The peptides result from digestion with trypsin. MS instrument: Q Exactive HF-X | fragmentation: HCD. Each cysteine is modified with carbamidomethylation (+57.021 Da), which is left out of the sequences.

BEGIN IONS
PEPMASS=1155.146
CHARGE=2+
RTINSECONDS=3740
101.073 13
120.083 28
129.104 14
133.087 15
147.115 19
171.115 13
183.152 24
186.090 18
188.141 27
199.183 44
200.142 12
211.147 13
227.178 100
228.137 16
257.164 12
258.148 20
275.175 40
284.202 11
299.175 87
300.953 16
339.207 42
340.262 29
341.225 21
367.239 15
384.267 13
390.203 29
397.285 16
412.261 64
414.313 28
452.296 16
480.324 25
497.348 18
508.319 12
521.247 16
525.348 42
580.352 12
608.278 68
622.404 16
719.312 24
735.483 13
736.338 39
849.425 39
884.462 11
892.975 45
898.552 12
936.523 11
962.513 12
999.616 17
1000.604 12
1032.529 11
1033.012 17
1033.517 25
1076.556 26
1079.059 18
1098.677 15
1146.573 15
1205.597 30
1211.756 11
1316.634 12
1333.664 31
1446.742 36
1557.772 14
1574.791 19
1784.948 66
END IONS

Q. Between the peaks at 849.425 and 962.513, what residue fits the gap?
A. A gap of 113.088 fits leucine or isoleucine (L/I), residue mass 113.084.

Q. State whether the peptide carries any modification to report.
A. No modifications to list.

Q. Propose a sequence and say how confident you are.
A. LLIGQPIQLQENLLQSMDQK
Match probability: 0.99

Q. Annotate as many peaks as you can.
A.
- 227.178: b2
- 299.175: int. IGQ
- 608.278: y5
- 1784.948: y15
- 412.261: int. LIGQ
- 892.975: y15^2
- 199.183: a2
- 525.348: b5
- 339.207: int. QPI
- 275.175: y2
- 849.425: y7
- 736.338: y6
- 1446.742: y12
- 1333.664: y11
- 1205.597: y10
- 340.262: b3
- 390.203: y3
- 1076.556: y9
- 719.312: y6-NH3
- 183.152: int. PI-CO
- 341.225: int. NLL
- 258.148: y2-NH3
- 147.115: y1
- 1574.791: y13
- 497.348: a5
- 186.090: int. GQ
- 397.285: b4
- 521.247: y4
- 622.404: b6
- 228.137: int. NL
- 1557.772: y13-NH3
- 129.104: y1-H2O
- 211.147: int. PI
- 171.115: int. IG
- 735.483: b7
- 101.073: Q immonium
- 962.513: y8
- 1316.634: y11-NH3
- 508.319: b5-NH3
- 200.142: int. NL-CO
- 257.164: y2-H2O
- 580.352: int. PIQLQ
- 884.462: y15-NH3^2
- 284.202: int. LIG